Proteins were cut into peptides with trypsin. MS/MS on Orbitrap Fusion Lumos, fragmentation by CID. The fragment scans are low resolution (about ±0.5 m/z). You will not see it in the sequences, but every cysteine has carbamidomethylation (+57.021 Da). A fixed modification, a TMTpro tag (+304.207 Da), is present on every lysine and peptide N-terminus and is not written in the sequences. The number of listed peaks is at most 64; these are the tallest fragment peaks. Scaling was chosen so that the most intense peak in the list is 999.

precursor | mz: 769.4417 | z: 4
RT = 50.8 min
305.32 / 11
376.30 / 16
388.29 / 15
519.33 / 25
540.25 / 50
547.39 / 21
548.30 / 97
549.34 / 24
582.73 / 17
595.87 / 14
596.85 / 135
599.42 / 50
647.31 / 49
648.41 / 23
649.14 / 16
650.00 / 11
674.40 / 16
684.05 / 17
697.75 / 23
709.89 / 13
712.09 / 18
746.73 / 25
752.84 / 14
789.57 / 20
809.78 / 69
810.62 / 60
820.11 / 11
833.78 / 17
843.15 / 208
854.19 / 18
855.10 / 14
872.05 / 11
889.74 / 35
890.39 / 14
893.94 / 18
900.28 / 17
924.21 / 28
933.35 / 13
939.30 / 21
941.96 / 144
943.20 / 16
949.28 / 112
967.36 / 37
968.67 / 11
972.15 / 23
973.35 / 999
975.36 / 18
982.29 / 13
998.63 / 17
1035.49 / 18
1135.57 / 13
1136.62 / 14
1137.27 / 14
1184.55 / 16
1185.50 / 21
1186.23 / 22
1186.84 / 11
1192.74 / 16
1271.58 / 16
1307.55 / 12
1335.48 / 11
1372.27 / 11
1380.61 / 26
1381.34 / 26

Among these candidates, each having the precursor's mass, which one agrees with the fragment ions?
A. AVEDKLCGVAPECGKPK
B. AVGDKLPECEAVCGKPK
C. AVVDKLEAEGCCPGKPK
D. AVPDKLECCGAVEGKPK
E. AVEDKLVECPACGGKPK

B, namely AVGDKLPECEAVCGKPK. How many b and y ions does each candidate match? 8 for A, 21 for B, 7 for C, 6 for D and 7 for E.

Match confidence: confident, 99%
Peak assignments: 519.33 (y(4)++), 540.25 (b(5)++), 548.30 (y(2)+), 549.34 (y(2)+ 13C), 596.85 (b(6)++), 599.42 (y(5)++), 647.31 (b(4)+), 648.41 (b(4)+ 13C), 843.15 (b(15)+++ or y(14)-NH3+++), 941.96 (y(11)++)